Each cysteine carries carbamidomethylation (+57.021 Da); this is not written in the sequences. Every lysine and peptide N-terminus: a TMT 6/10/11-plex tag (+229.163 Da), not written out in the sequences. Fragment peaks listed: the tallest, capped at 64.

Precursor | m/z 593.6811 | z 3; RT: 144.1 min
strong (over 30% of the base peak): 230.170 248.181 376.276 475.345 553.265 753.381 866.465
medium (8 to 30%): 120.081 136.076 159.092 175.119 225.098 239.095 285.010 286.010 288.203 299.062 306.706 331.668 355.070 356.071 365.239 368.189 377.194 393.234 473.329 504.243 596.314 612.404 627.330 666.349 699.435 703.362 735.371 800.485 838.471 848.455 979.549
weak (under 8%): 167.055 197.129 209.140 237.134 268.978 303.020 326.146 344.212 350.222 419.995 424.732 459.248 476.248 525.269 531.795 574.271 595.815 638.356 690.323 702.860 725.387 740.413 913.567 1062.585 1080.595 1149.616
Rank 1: YCLSILTSHVK - 99%
Monoisotopic mass: 1778.0166 Da; Error: +2.7 ppm; Share of listed intensity explained: 62%; Bond coverage: 10 of 10; Residues whose order the peaks leave open: none
Peaks accounted for: imm Y = 136.08; int. HV-CO = 209.14; int. SH = 225.10; tag ion = 230.17; int. HV = 237.13; y3++ = 306.71; int. TSH = 326.15; y4++ = 350.22; a1 = 365.24; y1 = 376.28; b1 = 393.23; y2 = 475.35; a2 = 525.27; b2 = 553.27; y3 = 612.40; a3 = 638.36; b3 = 666.35; y4 = 699.44; a4 = 725.39; b4-H2O = 735.37; b4 = 753.38; y5 = 800.49; a5 = 838.47; b5-H2O = 848.46; b5 = 866.47; y6 = 913.57; b6 = 979.55; b7-H2O = 1062.59; b7 = 1080.60; b8-H2O = 1149.62

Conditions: The specimen is from Homo sapiens. Proteolysis: trypsin. Setup: Q Exactive, HCD.